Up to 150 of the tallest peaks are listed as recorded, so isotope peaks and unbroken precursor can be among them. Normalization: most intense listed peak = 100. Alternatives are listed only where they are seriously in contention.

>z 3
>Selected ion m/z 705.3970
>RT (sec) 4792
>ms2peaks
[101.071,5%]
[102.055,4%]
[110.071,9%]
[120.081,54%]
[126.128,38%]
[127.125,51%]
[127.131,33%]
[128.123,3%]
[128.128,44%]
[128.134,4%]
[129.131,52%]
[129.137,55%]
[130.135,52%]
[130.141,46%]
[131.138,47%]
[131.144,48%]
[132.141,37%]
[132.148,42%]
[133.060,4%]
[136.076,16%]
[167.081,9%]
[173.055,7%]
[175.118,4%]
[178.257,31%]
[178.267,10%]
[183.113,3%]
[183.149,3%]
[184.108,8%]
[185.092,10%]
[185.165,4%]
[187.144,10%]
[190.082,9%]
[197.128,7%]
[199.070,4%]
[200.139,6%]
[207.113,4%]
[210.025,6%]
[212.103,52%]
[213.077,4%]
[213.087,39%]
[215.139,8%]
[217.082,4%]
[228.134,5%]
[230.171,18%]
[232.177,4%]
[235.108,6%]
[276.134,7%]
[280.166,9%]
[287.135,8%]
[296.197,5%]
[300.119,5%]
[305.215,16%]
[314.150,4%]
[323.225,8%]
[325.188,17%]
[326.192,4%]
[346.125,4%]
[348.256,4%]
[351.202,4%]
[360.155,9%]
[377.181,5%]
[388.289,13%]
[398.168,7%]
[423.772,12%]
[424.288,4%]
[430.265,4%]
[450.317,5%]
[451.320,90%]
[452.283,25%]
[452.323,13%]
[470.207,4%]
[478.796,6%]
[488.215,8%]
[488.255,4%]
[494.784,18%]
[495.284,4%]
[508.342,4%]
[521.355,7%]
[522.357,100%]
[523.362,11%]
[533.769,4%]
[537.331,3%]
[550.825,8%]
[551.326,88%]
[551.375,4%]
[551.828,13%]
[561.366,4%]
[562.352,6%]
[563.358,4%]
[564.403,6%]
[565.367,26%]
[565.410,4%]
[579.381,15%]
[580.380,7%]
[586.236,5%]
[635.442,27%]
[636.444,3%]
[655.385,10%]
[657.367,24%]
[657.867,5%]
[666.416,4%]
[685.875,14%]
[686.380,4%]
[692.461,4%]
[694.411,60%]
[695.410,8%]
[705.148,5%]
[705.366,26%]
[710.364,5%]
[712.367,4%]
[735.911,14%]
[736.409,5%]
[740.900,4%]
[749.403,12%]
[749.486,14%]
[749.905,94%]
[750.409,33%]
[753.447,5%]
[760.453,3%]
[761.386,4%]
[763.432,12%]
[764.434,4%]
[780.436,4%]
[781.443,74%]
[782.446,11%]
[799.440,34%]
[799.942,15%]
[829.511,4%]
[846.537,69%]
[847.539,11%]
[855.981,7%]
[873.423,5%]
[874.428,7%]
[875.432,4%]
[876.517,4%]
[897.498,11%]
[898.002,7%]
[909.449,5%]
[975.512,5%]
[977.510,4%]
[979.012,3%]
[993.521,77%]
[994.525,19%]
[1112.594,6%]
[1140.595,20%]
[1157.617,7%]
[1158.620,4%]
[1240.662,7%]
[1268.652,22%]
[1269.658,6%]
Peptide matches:
#1 (+304.21)-FLESPDFQPNIAK(+304.21) | 0.99
Mods: a TMTpro tag on the N-terminus and a TMTpro tag on K13
Theoretical neutral mass: 2113.1705 Da
Mass error: -0.6 ppm
Observed mass: 2113.169 Da
What each peak is:
| m/z | ion |
|---|---|
| 101.071 | imm(Q) |
| 102.055 | imm(E) |
| 120.081 | imm(F) |
| 126.128 | reporter ion |
| 127.125 | reporter ion |
| 127.131 | reporter ion |
| 128.123 | reporter ion |
| 128.128 | reporter ion |
| 128.134 | reporter ion |
| 129.131 | reporter ion |
| 129.137 | reporter ion |
| 130.135 | reporter ion |
| 130.141 | reporter ion |
| 131.138 | reporter ion |
| 131.144 | reporter ion |
| 132.141 | reporter ion |
| 132.148 | reporter ion |
| 167.081 | internal-SP-H2O |
| 184.108 | internal-PN-CO |
| 185.092 | internal-SP |
| 199.070 | internal-ES-H2O |
| 200.139 | internal-NI-CO |
| 212.103 | internal-PN |
| 213.087 | internal-PD |
| 217.082 | internal-ES |
| 228.134 | internal-NI |
| 276.134 | internal-FQ |
| 300.119 | internal-SPD |
| 305.215 | tag ion |
| 325.188 | internal-PNI |
| 326.192 | internal-PNI iso1 |
| 360.155 | internal-PDF |
| 423.772 | y5++ |
| 424.288 | a1 |
| 451.320 | y1 |
| 452.283 | b1 |
| 452.323 | y1 iso1 |
| 488.215 | internal-PDFQ |
| 522.357 | y2 |
| 523.362 | y2 iso1 |
| 565.367 | b2 |
| 635.442 | y3 |
| 636.444 | y3 iso1 |
| 666.416 | a3 |
| 694.411 | b3 |
| 695.410 | b3 iso1 |
| 749.486 | y4 |
| 753.447 | a4 |
| 763.432 | b4-H2O |
| 764.434 | b4-H2O iso1 |
| 781.443 | b4 |
| 782.446 | b4 iso1 |
| 829.511 | y5-NH3 |
| 846.537 | y5 |
| 847.539 | y5 iso1 |
| 975.512 | b6-H2O |
| 993.521 | b6 |
| 994.525 | b6 iso1 |
| 1112.594 | a7 |
| 1140.595 | b7 |
| 1240.662 | a8 |
| 1268.652 | b8 |
| 1269.658 | b8 iso1 |

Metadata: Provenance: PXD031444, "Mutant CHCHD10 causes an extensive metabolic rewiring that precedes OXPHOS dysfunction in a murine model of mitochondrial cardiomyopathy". The sample derives from Mus musculus. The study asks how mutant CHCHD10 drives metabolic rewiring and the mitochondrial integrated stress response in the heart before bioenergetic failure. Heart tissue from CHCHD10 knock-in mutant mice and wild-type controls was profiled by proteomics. The proteins had been digested by trypsin. Measured on Orbitrap Fusion Lumos (HCD).